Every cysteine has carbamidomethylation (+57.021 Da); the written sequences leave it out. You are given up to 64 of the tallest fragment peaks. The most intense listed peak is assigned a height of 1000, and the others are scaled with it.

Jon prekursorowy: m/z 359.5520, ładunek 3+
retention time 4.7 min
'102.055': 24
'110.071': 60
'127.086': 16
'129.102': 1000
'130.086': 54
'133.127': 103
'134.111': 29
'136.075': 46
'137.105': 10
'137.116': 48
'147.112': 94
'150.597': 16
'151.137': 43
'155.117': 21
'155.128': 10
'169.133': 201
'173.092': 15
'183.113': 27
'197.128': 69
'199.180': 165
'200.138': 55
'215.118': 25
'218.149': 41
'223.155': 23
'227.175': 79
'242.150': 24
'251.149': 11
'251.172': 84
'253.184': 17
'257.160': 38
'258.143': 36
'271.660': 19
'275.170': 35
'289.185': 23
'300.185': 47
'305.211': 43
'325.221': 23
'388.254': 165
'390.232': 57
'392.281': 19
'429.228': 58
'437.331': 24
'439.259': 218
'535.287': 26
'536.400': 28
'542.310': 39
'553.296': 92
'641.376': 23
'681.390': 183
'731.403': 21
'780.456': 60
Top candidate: AKPVKYTAAK (confidence 99%)
Mods: none; Molecular formula: C50H85N13O13; Monoisotopic mass: 1075.6390 Da; Mass error: -4.5 ppm; Cleavages seen: 8 of 9; Observed mass: 1075.634 Da; Order not fixed by the main ion series: A1-K2
Explained peaks: [(129.102, "y1-H2O+"), (130.086, "y1-NH3+"), (136.075, "imm. Y"), (147.112, "y1+"), (183.113, "b2-NH3+"), (200.138, "b2+"), (218.149, "y2+"), (289.185, "y3+"), (325.221, "internal-KPV"), (390.232, "y4+"), (439.259, "y8++"), (535.287, "y5-H2O+"), (553.296, "y5+"), (681.390, "y6+"), (780.456, "y7+")]

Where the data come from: The biological source of the sample is Homo sapiens. Conditions of this sample: extract: whole proteome; method: triplex SILAC (light/medium/heavy), basic reversed-phase fractionation, Q Exactive; silac mix: light lenalidomide 1 uM, medium lenalidomide 10 uM, heavy DMSO; fraction: 18. The peptides come from proteins digested with trypsin. Acquired with HCD fragmentation.